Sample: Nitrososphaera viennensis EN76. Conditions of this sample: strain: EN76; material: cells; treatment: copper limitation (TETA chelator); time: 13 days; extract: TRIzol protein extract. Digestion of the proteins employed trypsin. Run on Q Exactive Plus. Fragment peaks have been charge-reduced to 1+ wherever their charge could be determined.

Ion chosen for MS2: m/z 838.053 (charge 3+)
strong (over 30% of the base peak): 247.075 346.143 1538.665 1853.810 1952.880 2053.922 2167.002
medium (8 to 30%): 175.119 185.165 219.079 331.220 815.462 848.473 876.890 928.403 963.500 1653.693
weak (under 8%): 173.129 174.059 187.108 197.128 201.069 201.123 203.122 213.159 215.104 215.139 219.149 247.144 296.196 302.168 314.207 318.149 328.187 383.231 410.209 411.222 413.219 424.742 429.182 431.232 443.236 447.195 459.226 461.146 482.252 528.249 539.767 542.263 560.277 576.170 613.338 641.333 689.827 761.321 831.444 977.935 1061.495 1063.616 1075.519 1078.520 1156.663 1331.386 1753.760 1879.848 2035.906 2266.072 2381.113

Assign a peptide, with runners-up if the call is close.
MDVITVTVDC(+57.02)GQDDDFAGIERR 99%

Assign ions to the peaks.
  2053.922 y18
  346.143 b3
  247.075 b2
  1853.810 y16
  1538.665 y13
  2167.002 y19
  1952.880 y17
  848.473 y7
  1653.693 y14
  963.500 y8
  876.890 y15^2
  331.220 y2
  175.119 y1
  219.079 a2
  185.165 VI-28 internal
  2381.113 y21
  2266.072 y20
  318.149 a3
  1078.520 y9
  215.139 IT internal
  173.129 TV-28 internal
  431.232 a4
  201.123 TV internal
  296.196 VIT-18 internal
  613.338 y5-17
  2035.906 y18-18
  539.767 y9^2
  560.277 b5
  459.226 b4
  1061.495 y9-17
  761.321 y13-17^2
  689.827 y12^2
  424.742 y7^2
  314.207 VIT internal
  328.187 DVI internal
  213.159 VI internal
  197.128 IT-18 internal
  641.333 b6-18
  187.108 DV-28 internal
  215.104 DV internal
  542.263 b5-18
  461.146 DC(+57.02)GQ internal
  443.236 y3-17
  831.444 y7-17
  482.252 y8^2